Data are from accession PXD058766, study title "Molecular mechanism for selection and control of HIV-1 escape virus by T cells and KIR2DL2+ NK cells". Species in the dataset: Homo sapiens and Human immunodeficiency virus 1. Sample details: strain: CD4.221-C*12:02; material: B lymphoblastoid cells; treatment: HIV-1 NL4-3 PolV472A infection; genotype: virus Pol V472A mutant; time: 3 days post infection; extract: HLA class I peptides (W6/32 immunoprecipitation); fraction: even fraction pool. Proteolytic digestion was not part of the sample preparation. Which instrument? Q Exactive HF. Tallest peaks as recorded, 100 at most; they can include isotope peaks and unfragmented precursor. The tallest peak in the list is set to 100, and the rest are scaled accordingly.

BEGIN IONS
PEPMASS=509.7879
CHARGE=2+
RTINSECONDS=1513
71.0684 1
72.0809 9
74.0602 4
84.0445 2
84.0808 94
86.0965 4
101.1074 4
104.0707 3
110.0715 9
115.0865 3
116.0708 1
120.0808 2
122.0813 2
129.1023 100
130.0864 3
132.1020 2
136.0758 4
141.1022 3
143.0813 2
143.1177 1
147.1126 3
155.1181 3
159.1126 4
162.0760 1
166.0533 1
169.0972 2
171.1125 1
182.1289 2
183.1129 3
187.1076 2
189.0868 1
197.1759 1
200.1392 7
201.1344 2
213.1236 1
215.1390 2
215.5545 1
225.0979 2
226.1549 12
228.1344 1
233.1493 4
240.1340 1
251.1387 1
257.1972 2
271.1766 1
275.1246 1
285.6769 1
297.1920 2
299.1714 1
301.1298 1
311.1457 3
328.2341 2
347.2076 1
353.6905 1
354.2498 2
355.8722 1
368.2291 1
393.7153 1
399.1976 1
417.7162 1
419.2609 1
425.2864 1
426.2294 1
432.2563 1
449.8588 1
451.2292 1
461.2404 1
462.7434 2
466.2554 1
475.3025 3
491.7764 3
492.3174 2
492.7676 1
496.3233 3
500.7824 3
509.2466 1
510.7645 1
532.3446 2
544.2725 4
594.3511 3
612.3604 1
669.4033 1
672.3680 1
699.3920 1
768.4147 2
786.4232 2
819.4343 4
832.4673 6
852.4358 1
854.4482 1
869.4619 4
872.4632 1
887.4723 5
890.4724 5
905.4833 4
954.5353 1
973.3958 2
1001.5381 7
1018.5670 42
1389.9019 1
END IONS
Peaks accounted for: y1 +L = 132.1020, y2 +T = 233.1493, y5 +HSS = 544.2725, y6 +K = 672.3680, y7 +F = 819.4343, y8 +A = 890.4724, b2 +KA = 200.1392, b3 +F = 347.2076, b4 +K = 475.3025, b5 +H = 612.3604, b6 +S = 699.3920, b7 +S = 786.4232, b7²⁺ = 393.7153, b8 +T = 887.4723, y2-H2O = 215.1390, y8-H2O = 872.4632, b2-H2O = 182.1289, b2-NH3 = 183.1129, b5-H2O = 594.3511, b7-H2O = 768.4147, b8-H2O = 869.4619, a1 = 101.1074, prec-H2O²⁺ = 500.7824, prec = 1018.5670, Imm-T = 74.0602, Imm-K-NH3 = 84.0808, Imm-L/I = 86.0965, Imm-H = 110.0715, Imm-F = 120.0808
Match: KAFKHSSTL - high
Chemical formula: C46H75N13O13
Calculated mass: 1017.5607 Da
Mass error: +0.5 ppm
Cleavages seen: 8 of 8
Neutral mass: 1017.561 Da
Stretches of unproven order: none